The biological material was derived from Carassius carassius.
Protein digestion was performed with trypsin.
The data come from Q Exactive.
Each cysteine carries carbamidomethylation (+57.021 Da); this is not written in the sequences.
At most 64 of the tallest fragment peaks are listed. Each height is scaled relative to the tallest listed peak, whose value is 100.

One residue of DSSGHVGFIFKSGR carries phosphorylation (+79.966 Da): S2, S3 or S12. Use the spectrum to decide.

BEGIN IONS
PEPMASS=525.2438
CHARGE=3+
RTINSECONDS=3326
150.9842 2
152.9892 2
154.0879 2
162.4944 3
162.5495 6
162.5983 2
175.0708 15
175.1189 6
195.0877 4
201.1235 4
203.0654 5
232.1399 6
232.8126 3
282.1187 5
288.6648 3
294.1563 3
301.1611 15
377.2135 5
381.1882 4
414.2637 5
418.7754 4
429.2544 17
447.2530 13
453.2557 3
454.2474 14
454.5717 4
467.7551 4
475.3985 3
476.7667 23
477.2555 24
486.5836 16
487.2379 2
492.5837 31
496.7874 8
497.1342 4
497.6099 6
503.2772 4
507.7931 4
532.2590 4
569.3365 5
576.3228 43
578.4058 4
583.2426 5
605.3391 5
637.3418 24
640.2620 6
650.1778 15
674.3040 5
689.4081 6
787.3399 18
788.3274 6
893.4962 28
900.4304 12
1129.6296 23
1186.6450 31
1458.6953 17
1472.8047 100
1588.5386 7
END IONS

site: S12 | peptide: DSSGHVGFIFKS(ph)GR. S12 fits b7 at 640.2620, b8 at 787.3399 and b9 at 900.4304; the alternative, S3, fails to. The fragment evidence, b7 at 640.2620, b8 at 787.3399 and b9 at 900.4304, agrees with S12 but not with S2.

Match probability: 99%
Peak assignments: 175.0708 -> a2; 175.1189 -> y1; 195.0877 -> internal GH; 203.0654 -> b2; 232.1399 -> y2; 282.1187 -> internal SGH; 288.6648 -> y5-H3PO4(2+); 294.1563 -> internal GHV; 301.1611 -> y3-H3PO4; 381.1882 -> internal SGHV; 429.2544 -> y4-H3PO4; 447.2530 -> y8-H3PO4(2+); 487.2379 -> y8-H2O(2+); 492.5837 -> precursor-H3PO4(3+); 496.7874 -> y9-H3PO4(2+); 576.3228 -> y5-H3PO4; 583.2426 -> b6; 637.3418 -> y12-H3PO4(2+); 640.2620 -> b7; 674.3040 -> y5; 689.4081 -> y6-H3PO4; 787.3399 -> b8; 893.4962 -> y8-H3PO4; 900.4304 -> b9; 1129.6296 -> y10-H3PO4; 1186.6450 -> y11-H3PO4; 1458.6953 -> y13